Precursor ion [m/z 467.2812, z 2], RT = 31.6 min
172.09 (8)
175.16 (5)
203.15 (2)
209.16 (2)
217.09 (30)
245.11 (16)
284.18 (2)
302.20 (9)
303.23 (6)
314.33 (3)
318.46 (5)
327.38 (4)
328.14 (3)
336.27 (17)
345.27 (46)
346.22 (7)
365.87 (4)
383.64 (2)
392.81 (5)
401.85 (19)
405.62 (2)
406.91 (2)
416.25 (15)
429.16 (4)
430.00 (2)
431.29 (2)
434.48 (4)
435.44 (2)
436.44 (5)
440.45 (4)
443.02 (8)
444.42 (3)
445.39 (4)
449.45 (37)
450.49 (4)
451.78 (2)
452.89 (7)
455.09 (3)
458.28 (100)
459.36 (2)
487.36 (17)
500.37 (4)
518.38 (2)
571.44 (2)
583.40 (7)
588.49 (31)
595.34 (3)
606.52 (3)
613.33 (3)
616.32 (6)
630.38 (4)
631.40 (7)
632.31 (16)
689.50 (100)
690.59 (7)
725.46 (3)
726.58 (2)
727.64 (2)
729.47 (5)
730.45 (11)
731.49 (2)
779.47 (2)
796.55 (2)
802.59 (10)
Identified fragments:
- 175.16: y1 +R
- 303.23: y2 +K
- 416.25: y3 +I
- 487.36: y4 +A
- 588.49: y5 +T
- 689.50: y6 +T
- 345.27: y6 2+
- 802.59: y7 +L
- 401.85: y7 2+
- 245.11: b2 +ML
- 346.22: b3 +T
- 518.38: b5 +TA
- 631.40: b6 +I
- 571.44: y5-NH3
- 336.27: y6-H2O 2+
- 429.16: b4-H2O
- 500.37: b5-H2O
- 613.33: b6-H2O
- 217.09: a2
- 458.28: precursor-H2O 2+
- 690.59: y6 isotope
Peptide matches: {"MLTTAIKR": "99%"}
PTMs: none | Formula: C40H76N12O11S | Calculated mass: 932.5477 Da | Precursor error: +0.1 ppm | Matched intensity: 67% | Bond coverage: 7 of 7 | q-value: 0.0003 | Protein's organism: Staphylococcus aureus | Precursor neutral mass: 932.548 Da

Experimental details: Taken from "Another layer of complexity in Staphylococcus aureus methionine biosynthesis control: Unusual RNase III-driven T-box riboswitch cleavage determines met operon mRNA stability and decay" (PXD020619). Organism(s): Staphylococcus aureus subsp. aureus str. Newman. Protein digestion was performed with trypsin. The fragmentation method was CID. The fragment scans are low resolution (about ±0.5 m/z).